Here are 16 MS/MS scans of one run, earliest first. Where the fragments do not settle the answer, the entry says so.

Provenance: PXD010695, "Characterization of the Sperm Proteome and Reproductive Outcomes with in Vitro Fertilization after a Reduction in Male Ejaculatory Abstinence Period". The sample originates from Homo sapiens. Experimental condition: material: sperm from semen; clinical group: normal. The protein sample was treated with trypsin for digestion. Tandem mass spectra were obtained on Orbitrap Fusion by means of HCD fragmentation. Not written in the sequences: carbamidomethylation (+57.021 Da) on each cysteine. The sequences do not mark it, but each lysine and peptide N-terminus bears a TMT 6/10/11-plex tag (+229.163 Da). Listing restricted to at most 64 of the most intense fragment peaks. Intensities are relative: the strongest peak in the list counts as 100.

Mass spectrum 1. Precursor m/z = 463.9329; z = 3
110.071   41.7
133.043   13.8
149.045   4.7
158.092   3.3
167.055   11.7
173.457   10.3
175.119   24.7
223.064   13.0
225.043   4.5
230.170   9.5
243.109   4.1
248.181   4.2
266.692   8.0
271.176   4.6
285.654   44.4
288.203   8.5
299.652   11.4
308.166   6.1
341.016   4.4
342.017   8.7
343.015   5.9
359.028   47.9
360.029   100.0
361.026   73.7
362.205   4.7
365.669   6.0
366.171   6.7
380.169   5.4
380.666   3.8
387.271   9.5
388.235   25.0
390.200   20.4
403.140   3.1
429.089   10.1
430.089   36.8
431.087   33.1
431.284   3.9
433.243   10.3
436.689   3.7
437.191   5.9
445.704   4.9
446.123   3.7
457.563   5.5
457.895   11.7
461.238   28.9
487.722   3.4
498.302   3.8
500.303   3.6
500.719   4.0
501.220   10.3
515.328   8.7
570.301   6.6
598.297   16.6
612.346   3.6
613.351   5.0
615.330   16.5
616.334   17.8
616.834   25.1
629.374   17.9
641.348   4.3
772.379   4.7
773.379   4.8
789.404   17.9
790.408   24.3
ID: GVNN(deam)GGEKR
Assignment confidence: 35%
Other possibilities: none close
Peaks accounted for: y5++ at 388.235, y1 at 175.119, b4 at 615.330, cleaved tag at 230.170, y2++ at 266.692, b3 at 500.303, y1-NH3 at 158.092

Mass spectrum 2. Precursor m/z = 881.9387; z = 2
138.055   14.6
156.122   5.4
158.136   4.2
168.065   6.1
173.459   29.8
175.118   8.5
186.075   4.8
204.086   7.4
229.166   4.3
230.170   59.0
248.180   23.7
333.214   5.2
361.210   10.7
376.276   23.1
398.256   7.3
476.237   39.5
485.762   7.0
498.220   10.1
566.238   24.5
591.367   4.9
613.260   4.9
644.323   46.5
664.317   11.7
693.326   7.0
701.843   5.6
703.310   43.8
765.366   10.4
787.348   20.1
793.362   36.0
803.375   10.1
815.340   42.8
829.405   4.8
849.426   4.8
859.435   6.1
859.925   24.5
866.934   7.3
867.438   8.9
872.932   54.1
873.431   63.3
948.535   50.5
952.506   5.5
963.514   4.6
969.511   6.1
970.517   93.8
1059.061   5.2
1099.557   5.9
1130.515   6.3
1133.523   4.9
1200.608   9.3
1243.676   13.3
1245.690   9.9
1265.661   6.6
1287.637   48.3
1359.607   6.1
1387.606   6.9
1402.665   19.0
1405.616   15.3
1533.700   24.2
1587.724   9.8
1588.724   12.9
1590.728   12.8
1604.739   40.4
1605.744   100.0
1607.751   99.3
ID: MDSTEPPYSQK + a sodium ion in place of a proton (+21.982 Da) (site open)
Assignment confidence: 90%
Other possibilities: none close
Peaks accounted for: precursor-NH3++ at 873.431, cleaved tag at 230.170, precursor-H2O++ at 872.932, y6 at 948.535, y9 at 1287.637, y9++ at 644.323, b5 at 815.340, b2 at 476.237, y1 at 376.276, a5 at 787.348, y10 at 1402.665, b4 at 664.317, b1 at 361.210, y8 at 1200.608, y10-NH3++ at 693.326, b10 at 1387.606, a10 at 1359.607, y7 at 1099.557, y10++ at 701.843, a1 at 333.214, y3 at 591.367

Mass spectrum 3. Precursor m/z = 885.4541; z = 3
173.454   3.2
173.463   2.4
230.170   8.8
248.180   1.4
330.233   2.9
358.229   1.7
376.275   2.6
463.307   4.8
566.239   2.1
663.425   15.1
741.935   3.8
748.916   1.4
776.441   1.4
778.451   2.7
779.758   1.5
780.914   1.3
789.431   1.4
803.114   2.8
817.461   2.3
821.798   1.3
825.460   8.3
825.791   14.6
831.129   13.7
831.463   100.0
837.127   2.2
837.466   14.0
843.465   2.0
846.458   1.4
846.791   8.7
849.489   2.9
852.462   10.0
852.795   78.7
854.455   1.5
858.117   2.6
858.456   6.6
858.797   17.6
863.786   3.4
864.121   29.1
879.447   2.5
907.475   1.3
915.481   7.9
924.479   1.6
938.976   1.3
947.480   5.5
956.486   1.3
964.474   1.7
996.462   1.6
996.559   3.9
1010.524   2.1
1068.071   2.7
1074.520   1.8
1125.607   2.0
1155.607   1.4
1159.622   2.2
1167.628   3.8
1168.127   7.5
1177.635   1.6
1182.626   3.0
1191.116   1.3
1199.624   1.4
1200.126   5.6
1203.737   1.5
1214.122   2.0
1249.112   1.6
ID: QM(ox)SQRES(ph)KEFADSISK
Assignment confidence: 60%
Other possibilities: QM(ox)S(ph)QRESKEFADSISK, 40%
Same sequence; the site is what is uncertain.
Peaks accounted for under the best match: precursor-H3PO4+++ at 852.795, precursor-CH4SO+++ at 864.121, y4 at 663.425, cleaved tag at 230.170, b5-H2O at 858.456, b12-H3PO4++ at 947.480, y2 at 463.307, y7 at 996.559, y9++ at 741.935, y6 at 849.489, a1 at 330.233, y5 at 778.451, y1 at 376.275, precursor-H2O+++ at 879.447, y8 at 1125.607, b7-H3PO4 at 1074.520, b1 at 358.229, b12++ at 996.462, b10-H3PO4++ at 854.455, y10-H3PO4++ at 776.441, b9-H3PO4++ at 780.914

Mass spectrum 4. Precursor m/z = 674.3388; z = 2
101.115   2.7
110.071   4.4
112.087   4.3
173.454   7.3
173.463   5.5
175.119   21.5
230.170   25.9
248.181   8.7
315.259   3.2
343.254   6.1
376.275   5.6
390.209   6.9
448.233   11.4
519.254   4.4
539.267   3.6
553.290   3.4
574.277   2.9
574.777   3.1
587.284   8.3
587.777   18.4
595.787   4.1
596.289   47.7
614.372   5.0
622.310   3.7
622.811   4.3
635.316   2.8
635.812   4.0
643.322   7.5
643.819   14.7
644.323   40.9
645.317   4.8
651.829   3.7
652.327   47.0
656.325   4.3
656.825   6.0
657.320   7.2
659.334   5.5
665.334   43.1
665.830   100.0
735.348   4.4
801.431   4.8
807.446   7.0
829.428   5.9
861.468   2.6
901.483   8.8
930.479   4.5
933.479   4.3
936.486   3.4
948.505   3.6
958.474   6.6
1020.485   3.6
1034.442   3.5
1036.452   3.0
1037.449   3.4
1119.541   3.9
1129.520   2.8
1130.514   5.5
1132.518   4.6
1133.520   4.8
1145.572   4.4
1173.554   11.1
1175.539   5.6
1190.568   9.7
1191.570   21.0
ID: unidentified

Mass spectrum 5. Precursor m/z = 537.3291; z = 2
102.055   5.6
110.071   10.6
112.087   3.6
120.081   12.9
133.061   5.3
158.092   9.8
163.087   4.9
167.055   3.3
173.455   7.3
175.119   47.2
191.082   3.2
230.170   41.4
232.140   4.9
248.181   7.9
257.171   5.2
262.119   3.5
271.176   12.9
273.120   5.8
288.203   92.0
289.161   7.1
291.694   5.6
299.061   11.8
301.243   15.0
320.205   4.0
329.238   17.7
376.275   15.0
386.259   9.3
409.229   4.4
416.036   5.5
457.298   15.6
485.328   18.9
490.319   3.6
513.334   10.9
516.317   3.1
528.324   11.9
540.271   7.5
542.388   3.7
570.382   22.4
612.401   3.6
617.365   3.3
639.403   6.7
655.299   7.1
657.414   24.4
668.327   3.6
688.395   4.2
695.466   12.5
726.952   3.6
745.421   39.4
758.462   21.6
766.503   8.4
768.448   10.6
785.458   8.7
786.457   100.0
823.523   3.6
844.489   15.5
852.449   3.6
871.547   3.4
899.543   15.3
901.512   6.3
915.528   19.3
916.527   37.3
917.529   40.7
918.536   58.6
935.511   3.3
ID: VGALSQ(deam)LR
Assignment confidence: 99%
Other possibilities: none close
Peaks accounted for: b6 at 786.457, y2 at 288.203, y1 at 175.119, cleaved tag at 230.170, y7 at 745.421, b5 at 657.414, b4 at 570.382, a6 at 758.462, b1 at 329.238, b3 at 457.298, b7 at 899.543, a1 at 301.243, y2-NH3 at 271.176, precursor-H2O++ at 528.324, b6-H2O at 768.448, y1-NH3 at 158.092, b2 at 386.259, b5-H2O at 639.403, y6 at 688.395, a4 at 542.388, imm R-NH3 at 112.087, a7 at 871.547, y5 at 617.365

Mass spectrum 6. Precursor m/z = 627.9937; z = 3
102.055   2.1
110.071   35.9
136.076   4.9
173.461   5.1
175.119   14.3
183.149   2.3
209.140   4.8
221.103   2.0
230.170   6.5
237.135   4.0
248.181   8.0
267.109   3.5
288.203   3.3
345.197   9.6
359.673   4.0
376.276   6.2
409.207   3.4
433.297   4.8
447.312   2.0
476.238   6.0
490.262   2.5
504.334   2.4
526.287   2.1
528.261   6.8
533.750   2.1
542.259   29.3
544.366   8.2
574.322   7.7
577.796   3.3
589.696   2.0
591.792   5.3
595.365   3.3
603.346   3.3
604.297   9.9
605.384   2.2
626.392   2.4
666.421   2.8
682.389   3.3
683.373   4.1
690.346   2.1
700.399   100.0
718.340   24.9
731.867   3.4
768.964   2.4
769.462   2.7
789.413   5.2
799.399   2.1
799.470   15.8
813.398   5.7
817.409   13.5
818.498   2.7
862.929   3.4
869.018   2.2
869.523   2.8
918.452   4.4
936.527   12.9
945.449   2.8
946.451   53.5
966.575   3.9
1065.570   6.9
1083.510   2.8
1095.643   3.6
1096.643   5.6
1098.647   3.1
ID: N(deam)MQNVEHVPLSLDR
Assignment confidence: 99%
Other possibilities: none close
Peaks accounted for: y6 at 700.399, b6 at 946.451, imm H at 110.071, b7++ at 542.259, b4 at 718.340, y7 at 799.470, y1 at 175.119, b5 at 817.409, y8 at 936.527, b3 at 604.297, b1 at 345.197, y9 at 1065.570, cleaved tag at 230.170, b2 at 476.238, b8++ at 591.792, a5 at 789.413, internal HV-CO at 209.140, a6 at 918.452, y6-NH3 at 683.373, internal HV at 237.135, internal EH at 267.109, b11-NH3++ at 731.867, y5 at 603.346, y6-H2O at 682.389, b7 at 1083.510, y4 at 490.262, imm E at 102.055, a4 at 690.346, internal PLSLD at 526.287, b7-NH3++ at 533.750, b5-H2O at 799.399

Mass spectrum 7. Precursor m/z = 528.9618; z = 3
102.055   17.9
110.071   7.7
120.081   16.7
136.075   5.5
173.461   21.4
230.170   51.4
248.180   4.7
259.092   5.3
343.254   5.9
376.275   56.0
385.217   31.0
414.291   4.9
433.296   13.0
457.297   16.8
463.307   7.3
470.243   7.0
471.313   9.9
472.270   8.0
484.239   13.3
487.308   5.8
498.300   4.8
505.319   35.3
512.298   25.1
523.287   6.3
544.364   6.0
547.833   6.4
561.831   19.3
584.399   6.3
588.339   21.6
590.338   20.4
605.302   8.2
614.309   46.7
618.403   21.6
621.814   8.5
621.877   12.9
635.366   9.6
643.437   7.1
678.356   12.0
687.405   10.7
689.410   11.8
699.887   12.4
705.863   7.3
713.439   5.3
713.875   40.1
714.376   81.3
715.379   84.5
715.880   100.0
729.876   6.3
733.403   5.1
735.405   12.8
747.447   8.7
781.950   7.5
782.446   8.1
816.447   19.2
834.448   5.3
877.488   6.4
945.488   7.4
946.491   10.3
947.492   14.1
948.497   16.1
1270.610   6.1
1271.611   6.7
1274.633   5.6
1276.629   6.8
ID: INMVEELEK and a sodium ion in place of a proton (+21.982 Da), position not fixed by the fragments
Assignment confidence: 90%
Other possibilities: none close
Peaks accounted for: y1 at 376.275, cleaved tag at 230.170, y2 at 505.319, y4++ at 385.217, b3 at 588.339, y3 at 618.403, b5 at 816.447, imm E at 102.055, b2 at 457.297, b4 at 687.405, y8++ at 621.814, precursor-NH3+++ at 523.287, b1 at 343.254, y2-H2O at 487.308

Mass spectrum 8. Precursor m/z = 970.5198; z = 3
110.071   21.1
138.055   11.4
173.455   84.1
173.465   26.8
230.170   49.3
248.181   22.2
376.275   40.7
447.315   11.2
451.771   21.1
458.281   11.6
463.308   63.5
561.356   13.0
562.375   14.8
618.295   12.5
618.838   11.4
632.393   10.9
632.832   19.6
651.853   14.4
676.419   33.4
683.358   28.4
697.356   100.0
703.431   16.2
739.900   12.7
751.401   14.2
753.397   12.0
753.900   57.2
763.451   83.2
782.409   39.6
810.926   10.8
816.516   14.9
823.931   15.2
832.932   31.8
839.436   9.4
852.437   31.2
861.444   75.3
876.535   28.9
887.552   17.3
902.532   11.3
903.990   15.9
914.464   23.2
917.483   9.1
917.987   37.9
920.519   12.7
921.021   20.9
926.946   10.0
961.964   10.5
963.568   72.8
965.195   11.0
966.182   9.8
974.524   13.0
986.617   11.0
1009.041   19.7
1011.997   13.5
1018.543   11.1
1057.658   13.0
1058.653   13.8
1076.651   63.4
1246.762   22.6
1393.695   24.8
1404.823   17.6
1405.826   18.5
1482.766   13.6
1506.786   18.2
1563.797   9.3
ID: CTIFYPTDAVSTEHAVALAANAK isolated at M+1
Assignment confidence: 90%
Other possibilities: none close
Peaks accounted for: cleaved tag at 230.170, y1 at 376.275, b5 at 914.464, imm H at 110.071, y7 at 887.552, y5 at 703.431, y6 at 816.516, b4 at 751.401, y9 13C at 1058.653, y3 at 561.356, y9 at 1057.658, y2 at 447.315, y8 at 986.617, y4 at 632.393, b15++ at 961.964

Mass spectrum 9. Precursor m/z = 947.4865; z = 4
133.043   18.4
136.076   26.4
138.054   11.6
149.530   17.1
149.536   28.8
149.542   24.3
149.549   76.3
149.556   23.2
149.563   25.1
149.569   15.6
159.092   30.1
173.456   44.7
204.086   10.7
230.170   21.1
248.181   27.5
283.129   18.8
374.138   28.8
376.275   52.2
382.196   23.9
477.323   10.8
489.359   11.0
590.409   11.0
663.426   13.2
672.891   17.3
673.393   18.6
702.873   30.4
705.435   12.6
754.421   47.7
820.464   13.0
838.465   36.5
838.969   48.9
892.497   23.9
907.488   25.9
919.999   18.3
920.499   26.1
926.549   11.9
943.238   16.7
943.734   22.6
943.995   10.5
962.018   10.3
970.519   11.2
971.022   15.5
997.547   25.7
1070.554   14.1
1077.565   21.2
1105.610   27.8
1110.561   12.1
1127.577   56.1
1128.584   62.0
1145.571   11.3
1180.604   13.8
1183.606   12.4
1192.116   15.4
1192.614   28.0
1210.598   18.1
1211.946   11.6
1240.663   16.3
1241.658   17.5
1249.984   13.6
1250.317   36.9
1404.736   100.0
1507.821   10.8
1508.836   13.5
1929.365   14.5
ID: EKQMLAQGYPAYTTSCAWLGYSDDTLK isolated at M+2
Assignment confidence: 99%
Other possibilities: none close
Peaks accounted for: y8 13C at 1128.584, y8 at 1127.577, y1 at 376.275, b11++ 13C at 838.969, b9++ at 754.421, b11++ at 838.465, imm W at 159.092, imm Y at 136.076, b12++ 13C at 920.499, y6 at 907.488, cleaved tag at 230.170, b8++ 13C at 673.393, imm C(cam) at 133.043, b12++ at 919.999, y9 13C at 1241.658, b8++ at 672.891, y9 at 1240.663, b13++ 13C at 971.022, y7 at 1070.554, b9 13C at 1508.836, y5 at 820.464, y4 at 705.435, y8-NH3 at 1110.561, b13++ at 970.519, y3 at 590.409, y2 at 489.359, b9 at 1507.821, b13-NH3++ at 962.018

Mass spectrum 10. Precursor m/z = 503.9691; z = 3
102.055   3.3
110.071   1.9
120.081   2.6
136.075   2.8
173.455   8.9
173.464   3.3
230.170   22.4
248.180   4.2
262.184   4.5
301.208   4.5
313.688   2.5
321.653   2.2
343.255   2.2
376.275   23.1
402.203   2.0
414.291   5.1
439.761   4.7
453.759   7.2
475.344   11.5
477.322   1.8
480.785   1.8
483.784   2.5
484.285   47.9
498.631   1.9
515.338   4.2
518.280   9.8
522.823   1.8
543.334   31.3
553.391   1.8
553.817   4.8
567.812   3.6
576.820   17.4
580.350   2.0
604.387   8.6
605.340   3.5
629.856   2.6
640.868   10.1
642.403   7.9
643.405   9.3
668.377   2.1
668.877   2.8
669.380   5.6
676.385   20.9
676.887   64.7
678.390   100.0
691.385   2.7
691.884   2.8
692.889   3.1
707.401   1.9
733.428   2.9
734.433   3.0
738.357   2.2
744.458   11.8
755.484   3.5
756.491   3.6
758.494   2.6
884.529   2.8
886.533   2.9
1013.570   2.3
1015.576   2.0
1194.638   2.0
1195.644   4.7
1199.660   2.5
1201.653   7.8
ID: ALEVLEEVK + a sodium ion in place of a proton (+21.982 Da) (site open)
Assignment confidence: 90%
Other possibilities: none close
Peaks accounted for: y6++ at 484.285, b3 at 543.334, y1 at 376.275, cleaved tag at 230.170, y2 at 475.344, y3 at 604.387, b4 at 642.403, b2 at 414.291, b1 at 301.208, a3 at 515.338, b5 at 755.484, imm E at 102.055

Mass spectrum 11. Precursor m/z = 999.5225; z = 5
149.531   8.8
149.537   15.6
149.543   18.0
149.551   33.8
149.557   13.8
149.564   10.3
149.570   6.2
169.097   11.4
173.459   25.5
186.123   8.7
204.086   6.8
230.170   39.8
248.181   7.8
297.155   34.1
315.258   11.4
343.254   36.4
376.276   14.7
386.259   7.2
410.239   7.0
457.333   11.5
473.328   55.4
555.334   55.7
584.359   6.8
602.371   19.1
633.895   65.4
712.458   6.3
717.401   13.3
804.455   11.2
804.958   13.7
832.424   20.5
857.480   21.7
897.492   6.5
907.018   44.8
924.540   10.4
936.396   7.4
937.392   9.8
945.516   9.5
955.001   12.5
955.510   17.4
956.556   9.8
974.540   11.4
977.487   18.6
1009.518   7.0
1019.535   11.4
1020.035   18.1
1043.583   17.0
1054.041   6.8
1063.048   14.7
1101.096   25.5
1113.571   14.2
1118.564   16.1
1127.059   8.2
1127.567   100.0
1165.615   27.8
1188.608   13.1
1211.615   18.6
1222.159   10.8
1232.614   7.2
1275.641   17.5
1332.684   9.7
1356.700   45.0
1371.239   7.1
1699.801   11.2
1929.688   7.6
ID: IPDPSAVKPEDWDESEPAQIEDSSVVKPAGWLDDEPK isolated at M+1
Assignment confidence: 98%
Other possibilities: none close
Peaks accounted for: b16++ at 1127.567, b8++ at 633.895, b3 at 555.334, y2 at 473.328, y10 at 1356.700, y12++ at 907.018, cleaved tag at 230.170, b1 at 343.254, internal PAQ at 297.155, y17++ at 1165.615, y16++ at 1101.096, y11++ at 857.480, y5 at 832.424, y3 at 602.371, b18++ at 1211.615, b14++ 13C at 1020.035, b19++ at 1275.641, b13++ 13C at 955.510, y15++ at 1043.583, b16-H2O++ at 1118.564, b15++ at 1063.048, y1 at 376.276, y7-H2O at 1113.571, b11++ 13C at 804.958, y4 at 717.401, y8 at 1188.608, b13++ at 955.001, internal VK at 457.333, b14++ at 1019.535, a1 at 315.258, internal PA at 169.097, b11++ at 804.455, y18++ at 1222.159, y13++ at 956.556, y6 at 945.516, internal PAQI at 410.239, b15-H2O++ at 1054.041, y3-H2O at 584.359, b12++ at 897.492, internal PSAVK at 712.458

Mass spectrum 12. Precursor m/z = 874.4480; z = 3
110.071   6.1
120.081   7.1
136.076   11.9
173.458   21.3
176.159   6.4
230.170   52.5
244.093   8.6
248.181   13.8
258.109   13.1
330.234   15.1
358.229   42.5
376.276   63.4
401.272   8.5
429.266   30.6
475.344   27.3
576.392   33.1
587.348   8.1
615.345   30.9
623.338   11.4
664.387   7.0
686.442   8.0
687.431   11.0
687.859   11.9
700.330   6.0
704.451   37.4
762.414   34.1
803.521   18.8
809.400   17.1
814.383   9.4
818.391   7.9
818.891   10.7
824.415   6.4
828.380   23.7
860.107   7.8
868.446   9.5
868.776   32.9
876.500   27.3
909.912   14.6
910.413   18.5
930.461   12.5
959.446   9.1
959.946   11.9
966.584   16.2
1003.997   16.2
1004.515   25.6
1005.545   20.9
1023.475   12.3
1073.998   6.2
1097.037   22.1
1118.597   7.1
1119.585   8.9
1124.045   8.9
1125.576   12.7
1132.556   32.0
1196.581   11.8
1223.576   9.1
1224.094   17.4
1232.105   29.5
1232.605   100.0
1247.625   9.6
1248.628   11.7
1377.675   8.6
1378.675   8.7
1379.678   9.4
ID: QAWFIENEEQEYVQTVK with a sodium ion in place of a proton (+21.982 Da) (unlocalised)
Assignment confidence: 90%
Other possibilities: none close
Peaks accounted for: y1 at 376.276, cleaved tag at 230.170, b1 at 358.229, y4 at 704.451, b4 at 762.414, y3 at 576.392, precursor-NH3+++ at 868.776, y16++ at 1132.556, b3 at 615.345, b2 at 429.266, y2 at 475.344, y15++ at 1097.037, y5 at 803.521, y11++ at 809.400, y6 at 966.584, y14++ at 1003.997, a1 at 330.234, internal EQ at 258.109, y13++ at 930.461, imm Y at 136.076, y9++ at 687.859, b8 13C at 1248.628, y8++ at 623.338, y4-NH3 at 687.431, b8 at 1247.625, precursor-H2O+++ at 868.446, y16-NH3++ at 1124.045, internal EN at 244.093, a2 at 401.272, a3 at 587.348, y4-H2O at 686.442, imm F at 120.081

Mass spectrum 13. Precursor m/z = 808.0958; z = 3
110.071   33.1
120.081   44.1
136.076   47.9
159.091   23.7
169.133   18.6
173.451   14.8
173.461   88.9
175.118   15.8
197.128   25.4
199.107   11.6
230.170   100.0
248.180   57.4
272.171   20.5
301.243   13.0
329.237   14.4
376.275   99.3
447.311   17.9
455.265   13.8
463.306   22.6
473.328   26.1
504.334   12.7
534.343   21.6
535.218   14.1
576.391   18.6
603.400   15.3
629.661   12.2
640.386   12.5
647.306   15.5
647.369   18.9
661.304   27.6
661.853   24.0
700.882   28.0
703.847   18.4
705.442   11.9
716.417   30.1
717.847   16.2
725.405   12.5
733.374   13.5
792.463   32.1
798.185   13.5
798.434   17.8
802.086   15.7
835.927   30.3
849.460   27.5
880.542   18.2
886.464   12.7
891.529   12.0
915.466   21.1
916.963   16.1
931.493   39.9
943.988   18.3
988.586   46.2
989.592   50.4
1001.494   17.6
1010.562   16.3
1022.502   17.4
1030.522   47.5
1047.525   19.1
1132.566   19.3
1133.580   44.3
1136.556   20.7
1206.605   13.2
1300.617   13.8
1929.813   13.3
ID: unassigned

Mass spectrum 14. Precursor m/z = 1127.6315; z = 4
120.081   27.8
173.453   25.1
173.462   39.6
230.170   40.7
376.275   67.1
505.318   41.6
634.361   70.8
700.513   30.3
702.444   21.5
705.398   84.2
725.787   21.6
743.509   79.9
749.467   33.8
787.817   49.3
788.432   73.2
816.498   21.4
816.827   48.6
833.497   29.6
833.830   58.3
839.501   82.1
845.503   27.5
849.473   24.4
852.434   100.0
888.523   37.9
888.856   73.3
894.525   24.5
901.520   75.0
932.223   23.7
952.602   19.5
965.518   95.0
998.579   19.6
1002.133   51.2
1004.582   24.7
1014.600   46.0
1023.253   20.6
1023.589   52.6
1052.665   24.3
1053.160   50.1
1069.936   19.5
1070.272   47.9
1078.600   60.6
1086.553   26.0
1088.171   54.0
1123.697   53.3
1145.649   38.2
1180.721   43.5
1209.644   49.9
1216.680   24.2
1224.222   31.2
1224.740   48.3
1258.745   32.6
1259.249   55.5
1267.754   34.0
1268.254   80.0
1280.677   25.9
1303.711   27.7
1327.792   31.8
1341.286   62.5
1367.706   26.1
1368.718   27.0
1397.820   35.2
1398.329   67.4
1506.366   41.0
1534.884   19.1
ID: LKPAFIKPYGTVTAANSSFLTDGASAMLIM(ox)AEEK isolated at M+2
Assignment confidence: 99%
Other possibilities: none close
Peaks accounted for: y5 at 852.434, y6 at 965.518, y4 at 705.398, b18++ 13C at 1268.254, b7++ at 743.509, y6-CH4SO at 901.520, y5-CH4SO at 788.432, y3 at 634.361, b20++ 13C at 1398.329, y1 at 376.275, b19++ at 1341.286, y7 at 1078.600, b18-NH3++ at 1259.249, b14++ at 1088.171, b15++ at 1123.697, b23+++ 13C at 1023.589, b12++ at 1002.133, b13++ 13C at 1053.160, y8 at 1209.644, b17+++ 13C at 816.827, y7-CH4SO at 1014.600, b16++ at 1180.721, y2 at 505.318, cleaved tag at 230.170, y8-CH4SO at 1145.649, b20++ at 1397.820, b18++ at 1267.754, b15+++ at 749.467, b18-H2O++ at 1258.745, b2 at 700.513, imm F at 120.081, y10-CH4SO at 1303.711, b18+++ at 845.503, y10 13C at 1368.718, y10 at 1367.706, y9 at 1280.677, b19+++ at 894.525, b13++ at 1052.665, y9-CH4SO at 1216.680, b20+++ at 932.223, b14+++ at 725.787, b17+++ at 816.498, b23+++ at 1023.253, b11++ at 952.602

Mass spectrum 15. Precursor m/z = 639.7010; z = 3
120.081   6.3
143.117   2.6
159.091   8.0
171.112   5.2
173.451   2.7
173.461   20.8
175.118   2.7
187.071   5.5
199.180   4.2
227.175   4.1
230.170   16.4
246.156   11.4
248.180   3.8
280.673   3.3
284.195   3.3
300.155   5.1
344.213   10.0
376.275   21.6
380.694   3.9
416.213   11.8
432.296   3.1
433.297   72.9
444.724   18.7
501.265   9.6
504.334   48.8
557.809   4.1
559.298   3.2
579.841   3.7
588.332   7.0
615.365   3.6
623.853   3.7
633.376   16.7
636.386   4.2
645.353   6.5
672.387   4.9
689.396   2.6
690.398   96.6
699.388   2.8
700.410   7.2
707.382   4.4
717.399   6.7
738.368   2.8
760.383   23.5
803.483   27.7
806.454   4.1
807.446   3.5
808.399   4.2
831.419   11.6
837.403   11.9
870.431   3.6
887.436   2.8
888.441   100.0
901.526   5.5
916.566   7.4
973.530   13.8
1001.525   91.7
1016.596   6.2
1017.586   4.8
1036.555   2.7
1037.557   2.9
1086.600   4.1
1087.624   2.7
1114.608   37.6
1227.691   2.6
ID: NPFGN(deam)AGLLLGEAGK
Assignment confidence: 99%
Other possibilities: none close
Peaks accounted for: b7 at 888.441, y5 at 690.398, b8 at 1001.525, y2 at 433.297, y3 at 504.334, b9 at 1114.608, y6 at 803.483, b5 at 760.383, y1 at 376.275, y4 at 633.376, cleaved tag at 230.170, a8 at 973.530, b6 at 831.419, b1 at 344.213, y7 at 916.566, b3 at 588.332, b4 at 645.353, imm F at 120.081, internal N(deam)A at 187.071, internal GL at 171.112, internal LGE at 300.155, y5-H2O at 672.387, internal LL-CO at 199.180, internal LL at 227.175, b7-H2O at 870.431, y4-H2O at 615.365, internal GLL at 284.195, internal GL-CO at 143.117, b10 at 1227.691

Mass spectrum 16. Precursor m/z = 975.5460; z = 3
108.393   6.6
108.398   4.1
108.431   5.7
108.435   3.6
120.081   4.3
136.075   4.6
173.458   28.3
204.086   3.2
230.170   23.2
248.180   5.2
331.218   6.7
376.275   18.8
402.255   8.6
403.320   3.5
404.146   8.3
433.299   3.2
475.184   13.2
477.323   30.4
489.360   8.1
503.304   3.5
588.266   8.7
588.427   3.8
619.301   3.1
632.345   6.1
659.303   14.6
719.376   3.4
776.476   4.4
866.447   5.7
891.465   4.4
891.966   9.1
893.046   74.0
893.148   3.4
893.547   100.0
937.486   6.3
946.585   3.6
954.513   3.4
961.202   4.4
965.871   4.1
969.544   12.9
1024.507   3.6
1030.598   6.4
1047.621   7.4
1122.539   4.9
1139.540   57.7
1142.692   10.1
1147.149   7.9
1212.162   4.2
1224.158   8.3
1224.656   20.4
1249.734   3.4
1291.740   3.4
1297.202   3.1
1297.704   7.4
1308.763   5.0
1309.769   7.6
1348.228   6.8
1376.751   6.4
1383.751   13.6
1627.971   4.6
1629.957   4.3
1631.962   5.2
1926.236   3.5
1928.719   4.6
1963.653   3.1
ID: TATESFASDPILYRPVAVALDTK isolated at M+1
Assignment confidence: 90%
Other possibilities: none close
Peaks accounted for: y14++ 13C at 893.547, y14++ at 893.046, b9 at 1139.540, y2 at 477.323, cleaved tag at 230.170, b21++ 13C at 1224.656, y1 at 376.275, precursor-NH3+++ at 969.544, y9 at 1142.692, b14++ 13C at 891.966, b2 at 402.255, b21++ at 1224.158, y22++ 13C at 1297.704, b1 at 331.218, b7 at 937.486, b4 at 632.345, b6 at 866.447, imm Y at 136.075, b14++ at 891.465, y5 at 776.476, imm F at 120.081, b8 at 1024.507, y7 at 946.585, b3 at 503.304, b5 at 719.376, y22++ at 1297.202